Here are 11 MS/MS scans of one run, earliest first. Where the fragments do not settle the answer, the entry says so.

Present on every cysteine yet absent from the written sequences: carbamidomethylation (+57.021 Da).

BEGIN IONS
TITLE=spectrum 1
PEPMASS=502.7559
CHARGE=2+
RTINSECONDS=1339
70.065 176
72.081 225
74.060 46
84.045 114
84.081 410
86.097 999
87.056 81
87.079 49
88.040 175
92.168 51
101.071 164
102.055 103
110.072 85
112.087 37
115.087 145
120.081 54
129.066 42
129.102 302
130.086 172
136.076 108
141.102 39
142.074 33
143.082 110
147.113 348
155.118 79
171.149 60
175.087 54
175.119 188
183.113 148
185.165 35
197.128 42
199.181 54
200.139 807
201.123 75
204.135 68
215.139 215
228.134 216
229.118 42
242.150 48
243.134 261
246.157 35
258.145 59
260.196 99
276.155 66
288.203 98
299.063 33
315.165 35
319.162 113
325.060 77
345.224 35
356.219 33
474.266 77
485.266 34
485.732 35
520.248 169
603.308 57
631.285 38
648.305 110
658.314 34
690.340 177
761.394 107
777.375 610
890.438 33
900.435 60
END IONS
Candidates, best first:
1) NLSSEEVAR, confident, 99%
Peak annotations: 175.12 is y1+, 246.16 is y2+, 345.22 is y3+, 474.27 is y4+, 603.31 is y5+, 690.34 is y6+, 777.38 is y7+, 228.13 is b2+, 315.17 is b3+, 87.06 is a1+, 200.14 is a2+, 183.11 is LS-H2O internal, 201.12 is LS internal, 229.12 is EV internal, 72.08 is imm V, 84.05 is imm E-H2O, 86.10 is imm L/I, 102.06 is imm E, 112.09 is imm R-NH3

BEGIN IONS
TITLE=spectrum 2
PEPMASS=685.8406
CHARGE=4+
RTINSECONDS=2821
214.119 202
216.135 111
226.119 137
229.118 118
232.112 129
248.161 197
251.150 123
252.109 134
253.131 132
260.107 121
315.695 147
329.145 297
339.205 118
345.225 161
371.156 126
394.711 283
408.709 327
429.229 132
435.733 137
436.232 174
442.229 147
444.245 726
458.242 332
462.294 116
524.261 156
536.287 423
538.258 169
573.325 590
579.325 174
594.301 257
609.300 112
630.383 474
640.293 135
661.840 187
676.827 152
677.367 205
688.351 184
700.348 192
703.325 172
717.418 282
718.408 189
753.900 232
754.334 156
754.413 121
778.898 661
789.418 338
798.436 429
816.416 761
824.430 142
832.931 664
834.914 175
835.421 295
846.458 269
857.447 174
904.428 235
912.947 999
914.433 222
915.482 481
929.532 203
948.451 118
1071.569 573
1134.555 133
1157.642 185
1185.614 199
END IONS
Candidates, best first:
1) SKDKEDLVCSAALHNPQESPATLTK as its M+1 isotope, probable, 90%
Peak annotations: 248.16 is y2+, 462.29 is y4+, 630.38 is y6+, 315.70 is y6++, 717.42 is y7+, 846.46 is y8+, 1071.57 is y10+, 536.29 is y10++, 1185.61 is y11+, 661.84 is y12++, 753.90 is y14++, 789.42 is y15++, 832.93 is y16++, 912.95 is y17++, 216.14 is b2+, 703.33 is b6+, 816.42 is b7+, 408.71 is b7++, 915.48 is b8+, 458.24 is b8++, 538.26 is b9++, 834.91 is b15++, 824.43 is y16-NH3++, 904.43 is y17-NH3++, 442.23 is b4-NH3+, 700.35 is b13-H2O++, 226.12 is PQ internal, 229.12 is DL internal, 232.11 is VC-CO internal, 251.15 is LH internal, 252.11 is HN internal, 260.11 is VC internal, 436.23 is ALHN internal, 835.42 is b15++ iso1

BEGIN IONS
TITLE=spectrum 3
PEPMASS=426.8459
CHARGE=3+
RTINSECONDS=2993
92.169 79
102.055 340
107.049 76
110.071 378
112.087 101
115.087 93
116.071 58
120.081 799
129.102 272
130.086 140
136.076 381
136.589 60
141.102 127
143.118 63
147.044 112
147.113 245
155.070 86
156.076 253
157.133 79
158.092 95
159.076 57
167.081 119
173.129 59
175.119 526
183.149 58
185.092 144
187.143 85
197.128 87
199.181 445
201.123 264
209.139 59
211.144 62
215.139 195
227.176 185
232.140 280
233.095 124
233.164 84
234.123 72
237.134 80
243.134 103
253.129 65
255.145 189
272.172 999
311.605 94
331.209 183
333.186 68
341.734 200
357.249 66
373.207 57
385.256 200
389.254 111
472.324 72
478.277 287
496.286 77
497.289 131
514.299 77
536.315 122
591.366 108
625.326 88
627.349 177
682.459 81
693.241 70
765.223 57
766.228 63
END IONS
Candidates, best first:
1) LEAPDADELPR and an iron(III) ion in place of three protons (+52.911 Da), position not fixed by the fragments, probable, 90%
Peak annotations: 175.12 is y1+, 272.17 is y2+, 136.59 is y2++, 385.26 is y3+, 514.30 is y4+, 243.13 is b2+, 765.22 is b7+, 158.09 is y1-NH3+, 255.15 is y2-NH3+, 496.29 is y4-H2O+, 215.14 is a2+, 102.06 is imm E, 112.09 is imm R-NH3

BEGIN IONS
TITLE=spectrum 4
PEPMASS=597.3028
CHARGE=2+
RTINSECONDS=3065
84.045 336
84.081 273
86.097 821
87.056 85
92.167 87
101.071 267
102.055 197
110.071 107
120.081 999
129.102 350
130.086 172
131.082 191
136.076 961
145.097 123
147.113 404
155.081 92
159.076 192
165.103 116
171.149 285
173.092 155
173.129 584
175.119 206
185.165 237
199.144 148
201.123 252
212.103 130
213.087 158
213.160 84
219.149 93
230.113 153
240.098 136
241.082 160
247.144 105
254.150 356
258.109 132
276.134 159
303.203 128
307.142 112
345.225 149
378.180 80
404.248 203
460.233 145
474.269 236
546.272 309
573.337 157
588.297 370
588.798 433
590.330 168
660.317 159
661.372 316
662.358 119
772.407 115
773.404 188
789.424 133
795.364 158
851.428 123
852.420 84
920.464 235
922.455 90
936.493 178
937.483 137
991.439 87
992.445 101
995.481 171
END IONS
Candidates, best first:
1) QEFQAWTGVK, confident, 99%
Peak annotations: 147.11 is y1+, 303.20 is y3+, 404.25 is y4+, 590.33 is y5+, 661.37 is y6+, 789.42 is y7+, 936.49 is y8+, 258.11 is b2+, 129.10 is y1-H2O+, 130.09 is y1-NH3+, 460.23 is y8-NH3++, 240.10 is b2-H2O+, 241.08 is b2-NH3+, 101.07 is a1+, 230.11 is a2+, 588.30 is p-H2O++, 84.05 is imm E-H2O, 84.08 is imm K-NH3, 102.06 is imm E, 120.08 is imm F, 588.80 is p-H2O++ iso1

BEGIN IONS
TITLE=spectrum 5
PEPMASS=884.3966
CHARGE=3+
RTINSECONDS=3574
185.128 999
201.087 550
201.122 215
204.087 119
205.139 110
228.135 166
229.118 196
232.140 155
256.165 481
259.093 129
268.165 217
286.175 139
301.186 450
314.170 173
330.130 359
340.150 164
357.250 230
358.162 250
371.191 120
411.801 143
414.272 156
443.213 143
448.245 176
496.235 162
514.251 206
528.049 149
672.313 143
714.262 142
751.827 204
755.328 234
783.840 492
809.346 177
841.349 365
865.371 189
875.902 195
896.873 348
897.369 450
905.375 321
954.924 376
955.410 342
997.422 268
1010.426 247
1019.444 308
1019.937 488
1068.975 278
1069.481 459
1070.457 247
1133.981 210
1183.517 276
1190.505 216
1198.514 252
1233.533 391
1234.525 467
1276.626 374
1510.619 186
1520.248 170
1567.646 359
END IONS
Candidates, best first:
1) ALAEEVEVQDGPNDDGEM(+15.99)FMRPGK as its M+1 isotope, likely, 75%
2) ALAEEVEVQ(+0.98)DGPNDDGEM(+15.99)FMRPGK, unlikely, 5%
3) ALAEEVEVQ(+0.98)DGPNDDGEMFM(+15.99)RPGK, unlikely, 5%
Peak annotations for the leading candidate: 301.19 is y3+, 1183.52 is y10+, 755.33 is y13++, 783.84 is y14++, 841.35 is y15++, 905.38 is y16++, 954.92 is y17++, 1019.44 is y18++, 1068.98 is y19++, 1233.53 is y22++, 185.13 is b2+, 256.17 is b3+, 514.25 is b5+, 896.87 is y16-NH3++, 1010.43 is y18-H2O++, 496.24 is b5-H2O+, 314.17 is LAE internal, 330.13 is AEE internal, 340.15 is EEV-H2O internal, 358.16 is EEV internal, 443.21 is LAEE internal, 897.37 is y16-NH3++ iso1, 1019.94 is y18++ iso1, 1069.48 is y19++ iso1

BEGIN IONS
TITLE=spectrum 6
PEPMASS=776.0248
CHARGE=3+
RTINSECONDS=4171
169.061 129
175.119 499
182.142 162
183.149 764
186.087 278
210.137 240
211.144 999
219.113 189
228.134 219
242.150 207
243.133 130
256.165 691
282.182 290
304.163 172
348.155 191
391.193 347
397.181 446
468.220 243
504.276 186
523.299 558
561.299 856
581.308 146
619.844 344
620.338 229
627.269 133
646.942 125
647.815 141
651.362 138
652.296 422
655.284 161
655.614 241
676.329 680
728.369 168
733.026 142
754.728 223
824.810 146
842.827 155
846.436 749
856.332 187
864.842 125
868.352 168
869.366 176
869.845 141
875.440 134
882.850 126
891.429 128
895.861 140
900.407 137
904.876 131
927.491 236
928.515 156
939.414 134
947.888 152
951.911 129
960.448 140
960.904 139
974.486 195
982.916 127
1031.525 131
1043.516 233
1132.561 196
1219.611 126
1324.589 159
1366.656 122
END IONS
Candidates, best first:
1) TNGLGNHANESAHNMTDGLSER as its M+1 isotope, possible, 60%
2) TN(+0.98)GLGNHANESAHNMTDGLSER, unlikely, 10%
Either deamidation, or the instrument picked a heavier isotope.
Peak annotations for the leading candidate: 175.12 is y1+, 304.16 is y2+, 391.19 is y3+, 504.28 is y4+, 561.30 is y5+, 676.33 is y6+, 652.30 is b13++

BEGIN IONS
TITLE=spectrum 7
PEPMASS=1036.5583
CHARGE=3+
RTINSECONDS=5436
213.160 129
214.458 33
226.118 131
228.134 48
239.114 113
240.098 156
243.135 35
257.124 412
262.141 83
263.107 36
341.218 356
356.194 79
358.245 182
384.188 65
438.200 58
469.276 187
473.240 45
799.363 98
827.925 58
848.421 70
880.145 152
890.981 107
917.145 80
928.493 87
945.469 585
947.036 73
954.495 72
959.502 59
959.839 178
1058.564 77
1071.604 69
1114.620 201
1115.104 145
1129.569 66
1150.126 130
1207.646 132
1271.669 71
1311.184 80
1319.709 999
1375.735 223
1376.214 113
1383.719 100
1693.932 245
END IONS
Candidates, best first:
1) LVQQPQN(+0.98)ASTFINRPALGILPPENFVDK, unlikely, 25%
2) LVQQPQNASTFINRPALGILPPENFVDK as its M+1 isotope, unlikely, 10%
Peak annotations for the leading candidate: 262.14 is y2+, 848.42 is y7+, 945.47 is y8+, 473.24 is y8++, 1058.56 is y9+, 947.04 is y17++, 1114.62 is y20++, 1150.13 is y21++, 1207.65 is y22++, 1271.67 is y23++, 213.16 is b2+, 341.22 is b3+, 469.28 is b4+, 1311.18 is y24-H2O++, 1375.74 is y25-NH3++, 356.19 is VQQ internal, 438.20 is PPEN internal

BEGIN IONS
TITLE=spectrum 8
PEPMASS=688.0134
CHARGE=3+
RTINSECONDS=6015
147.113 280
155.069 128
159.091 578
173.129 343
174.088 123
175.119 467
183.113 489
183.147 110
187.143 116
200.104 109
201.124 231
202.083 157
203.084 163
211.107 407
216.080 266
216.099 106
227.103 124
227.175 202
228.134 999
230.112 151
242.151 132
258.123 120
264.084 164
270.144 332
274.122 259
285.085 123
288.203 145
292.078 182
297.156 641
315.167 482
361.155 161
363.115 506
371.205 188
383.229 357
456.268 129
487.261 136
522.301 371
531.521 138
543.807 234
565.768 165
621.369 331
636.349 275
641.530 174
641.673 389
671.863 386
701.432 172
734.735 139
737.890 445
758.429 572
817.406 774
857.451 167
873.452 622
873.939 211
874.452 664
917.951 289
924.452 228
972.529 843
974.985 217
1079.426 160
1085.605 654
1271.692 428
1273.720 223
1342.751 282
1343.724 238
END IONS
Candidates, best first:
1) LNSLCMAWLVDHVYAIR as its M+1 isotope, unlikely, 25%
Peak annotations: 175.12 is y1+, 288.20 is y2+, 522.30 is y4+, 621.37 is y5+, 758.43 is y6+, 873.45 is y7+, 972.53 is y8+, 1085.61 is y9+, 1271.69 is y10+, 636.35 is y10++, 1342.75 is y11+, 671.86 is y11++, 817.41 is y13++, 873.94 is y14++, 228.13 is b2+, 315.17 is b3+, 371.21 is y6-NH3++, 211.11 is b2-NH3+, 297.16 is b3-H2O+, 173.13 is SL-CO internal, 174.09 is NS-CO internal, 183.11 is SL-H2O internal, 201.12 is SL internal, 202.08 is NS internal, 203.08 is MA internal, 258.12 is AW internal, 264.08 is CM-CO internal, 274.12 is LC internal, 292.08 is CM internal, 361.16 is SLC internal, 363.12 is CMA internal, 159.09 is imm W, 874.45 is y7+ iso1

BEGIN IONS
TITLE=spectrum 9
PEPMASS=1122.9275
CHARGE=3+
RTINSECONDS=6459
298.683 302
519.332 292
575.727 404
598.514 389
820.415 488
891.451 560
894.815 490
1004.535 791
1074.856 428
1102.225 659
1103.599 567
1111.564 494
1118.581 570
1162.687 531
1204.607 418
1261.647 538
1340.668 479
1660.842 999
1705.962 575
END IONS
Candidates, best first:
1) VISLADSHILLWDLQPSSSQAVLASSATLEGR as its M+2 isotope, possible, 45%
2) VISLADSHILLWDLQ(+0.98)PSSSQAVLASSATLEGR as its M+1 isotope, unlikely, 15%
Either deamidation, or the instrument picked a heavier isotope.
Peak annotations for the leading candidate: 820.42 is y8+, 891.45 is y9+, 1004.54 is y10+, 1103.60 is y11+, 1660.84 is y17+, 1162.69 is b11+

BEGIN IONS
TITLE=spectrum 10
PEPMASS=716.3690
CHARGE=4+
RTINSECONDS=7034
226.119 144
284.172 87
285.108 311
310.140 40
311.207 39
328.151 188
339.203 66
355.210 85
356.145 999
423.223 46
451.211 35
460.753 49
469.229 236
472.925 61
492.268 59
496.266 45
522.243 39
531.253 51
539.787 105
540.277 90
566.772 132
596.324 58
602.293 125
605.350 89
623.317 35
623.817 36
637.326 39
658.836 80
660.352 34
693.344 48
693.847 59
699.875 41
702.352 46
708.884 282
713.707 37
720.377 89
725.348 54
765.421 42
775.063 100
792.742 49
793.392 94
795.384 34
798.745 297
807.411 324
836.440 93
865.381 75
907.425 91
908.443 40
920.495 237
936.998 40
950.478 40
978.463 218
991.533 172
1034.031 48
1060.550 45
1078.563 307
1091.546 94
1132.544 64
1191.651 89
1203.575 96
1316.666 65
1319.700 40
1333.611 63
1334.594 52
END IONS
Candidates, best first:
1) NLAREEANYALVIDVDMVPSEGLWR as its M+2 isotope, unlikely, 35%
Peak annotations: 660.35 is y5+, 1203.58 is y21++, 531.25 is b9++, 1132.54 is b10+, 566.77 is b10++, 623.32 is b11++, 836.44 is b15++, 522.24 is b9-H2O++, 720.38 is b13-H2O++, 950.48 is b17-H2O++, 623.82 is b11++ iso1

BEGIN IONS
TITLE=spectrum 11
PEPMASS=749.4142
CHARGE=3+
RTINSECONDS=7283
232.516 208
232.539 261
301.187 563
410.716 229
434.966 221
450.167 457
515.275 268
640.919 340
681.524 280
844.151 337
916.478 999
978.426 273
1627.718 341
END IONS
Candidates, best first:
1) AKTIKNTASVNLELTAEQWK as its M+1 isotope, possible, 50%
Peak annotations: 916.48 is y16++, 301.19 is b3+

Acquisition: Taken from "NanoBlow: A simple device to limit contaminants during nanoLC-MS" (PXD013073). In terms of species, the sample is from Mus musculus. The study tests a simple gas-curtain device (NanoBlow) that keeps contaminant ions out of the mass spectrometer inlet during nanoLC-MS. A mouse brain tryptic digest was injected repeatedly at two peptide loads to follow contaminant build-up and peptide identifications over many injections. Conditions of this sample: material: brain tryptic digest; dose: 100 ng peptide injected. Cleavage enzyme: trypsin. Spectra from Q Exactive, fragmentation method HCD.